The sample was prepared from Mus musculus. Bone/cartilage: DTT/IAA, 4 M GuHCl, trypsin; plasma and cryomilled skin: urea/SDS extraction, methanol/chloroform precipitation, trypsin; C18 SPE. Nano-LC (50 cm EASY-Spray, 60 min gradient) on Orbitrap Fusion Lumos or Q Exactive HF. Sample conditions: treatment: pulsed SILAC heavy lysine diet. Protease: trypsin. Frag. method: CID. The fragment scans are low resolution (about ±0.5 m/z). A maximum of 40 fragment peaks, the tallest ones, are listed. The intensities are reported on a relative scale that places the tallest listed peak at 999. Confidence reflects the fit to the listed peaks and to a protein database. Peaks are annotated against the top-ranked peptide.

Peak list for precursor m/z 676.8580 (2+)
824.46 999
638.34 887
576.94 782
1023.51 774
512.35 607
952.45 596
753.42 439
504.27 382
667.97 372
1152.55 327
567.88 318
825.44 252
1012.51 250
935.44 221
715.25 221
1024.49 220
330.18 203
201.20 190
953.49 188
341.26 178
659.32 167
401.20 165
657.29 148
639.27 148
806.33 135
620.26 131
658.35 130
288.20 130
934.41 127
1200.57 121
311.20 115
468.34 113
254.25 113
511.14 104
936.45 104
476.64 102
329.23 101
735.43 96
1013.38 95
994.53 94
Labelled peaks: 254.25: y2 +TK[Label:13C(6)] | 341.26: y3 +S | 504.27: y4 +Y | 638.34: y5 +K[Label:13C(6)] | 753.42: y6 +D | 824.46: y7 +A | 952.45: y8 +Q | 1023.51: y9 +A | 512.35: y9^2 | 1152.55: y10 +E | 576.94: y10^2 | 201.20: b2 +SL | 330.18: b3 +E | 401.20: b4 +A | 715.25: b7 +QAD | 1012.51: b9 +K[Label:13C(6)]Y | 1200.57: b11 +ST | 735.43: y6-H2O | 934.41: y8-H2O | 935.44: y8-NH3 | 511.14: b5-H2O | 994.53: b9-H2O | 667.97: p-H2O^2 | 639.27: y5 13C | 825.44: y7 13C | 936.45: y8-NH3 13C | 953.49: y8 13C | 1013.38: b9 13C | 1024.49: y9 13C
Rank 1: SLEAQADK[Label:13C(6)]YSTK[Label:13C(6)], near certain
Mods: a heavy SILAC label on K8 and a heavy SILAC label on K12 | Molecular formula: C45[13C]12H93N15O22 | Mass error: -0.6 ppm | Intensity explained: 85% | Cleavages seen: 10 of 11 | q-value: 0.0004 | Measured neutral mass: 1351.701 Da